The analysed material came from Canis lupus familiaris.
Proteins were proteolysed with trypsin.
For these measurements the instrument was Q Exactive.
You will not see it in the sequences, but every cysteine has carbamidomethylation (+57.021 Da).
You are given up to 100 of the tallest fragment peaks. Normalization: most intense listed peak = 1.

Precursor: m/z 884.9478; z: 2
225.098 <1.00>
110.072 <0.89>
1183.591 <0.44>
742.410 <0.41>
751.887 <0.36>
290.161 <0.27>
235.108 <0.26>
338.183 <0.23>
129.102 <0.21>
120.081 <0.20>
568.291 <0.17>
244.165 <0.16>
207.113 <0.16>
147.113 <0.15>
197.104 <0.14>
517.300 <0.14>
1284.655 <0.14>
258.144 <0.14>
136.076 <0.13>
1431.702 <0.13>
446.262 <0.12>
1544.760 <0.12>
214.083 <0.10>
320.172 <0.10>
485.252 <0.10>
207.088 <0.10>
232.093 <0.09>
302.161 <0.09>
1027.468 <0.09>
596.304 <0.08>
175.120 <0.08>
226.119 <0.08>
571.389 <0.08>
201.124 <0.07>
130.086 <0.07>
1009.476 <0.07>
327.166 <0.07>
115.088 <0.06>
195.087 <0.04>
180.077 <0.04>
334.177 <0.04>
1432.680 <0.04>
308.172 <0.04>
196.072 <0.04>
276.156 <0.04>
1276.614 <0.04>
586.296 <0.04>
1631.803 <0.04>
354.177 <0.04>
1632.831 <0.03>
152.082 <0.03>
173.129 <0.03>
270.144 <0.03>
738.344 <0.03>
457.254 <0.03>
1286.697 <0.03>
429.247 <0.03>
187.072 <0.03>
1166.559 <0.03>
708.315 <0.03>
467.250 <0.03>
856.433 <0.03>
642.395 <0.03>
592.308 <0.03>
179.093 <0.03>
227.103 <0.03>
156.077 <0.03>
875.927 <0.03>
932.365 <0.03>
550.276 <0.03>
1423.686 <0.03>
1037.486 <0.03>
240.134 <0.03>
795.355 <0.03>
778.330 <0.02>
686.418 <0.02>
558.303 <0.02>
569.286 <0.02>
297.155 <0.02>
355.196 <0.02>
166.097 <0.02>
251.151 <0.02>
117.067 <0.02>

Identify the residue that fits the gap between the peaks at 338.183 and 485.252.
The observed gap, 147.069, agrees with the residue mass of phenylalanine (F), 147.068.

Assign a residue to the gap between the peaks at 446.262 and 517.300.
The residue mass of alanine (A) is 71.037, which matches the gap of 71.038.

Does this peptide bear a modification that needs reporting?
None.

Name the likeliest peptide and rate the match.
HSIFTPETNPQAGLEK
Chance of being right: 0.99
Other candidates: none

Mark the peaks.
110.072: immonium H, 120.081: immonium F, 129.102: y1-H2O, 130.086: y1-NH3, 147.113: y1, 173.129: int. SI-CO, 197.104: a2, 201.124: int. SI, 207.088: b2-H2O, 225.098: b2, 226.119: int. PQ, 227.103: int. PE, 258.144: y2-H2O, 276.156: y2, 297.155: int. PQA, 320.172: b3-H2O, 338.183: b3, 354.177: int. PQAG, 446.262: y4, 457.254: a4, 485.252: b4, 517.300: y5, 558.303: a5, 568.291: b5-H2O, 586.296: b5, 592.308: y11++, 596.304: int. PQAGLE, 742.410: y7, 1009.476: b9-H2O, 1166.559: y11-NH3, 1183.591: y11, 1284.655: y12, 1431.702: y13

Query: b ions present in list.
b2, b3, b4 and b5.

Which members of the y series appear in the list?
y1, y2, y4, y5, y7, y11, y12 and y13.

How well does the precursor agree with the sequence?
Theory gives m/z 884.9469; the error is then +1.1 ppm.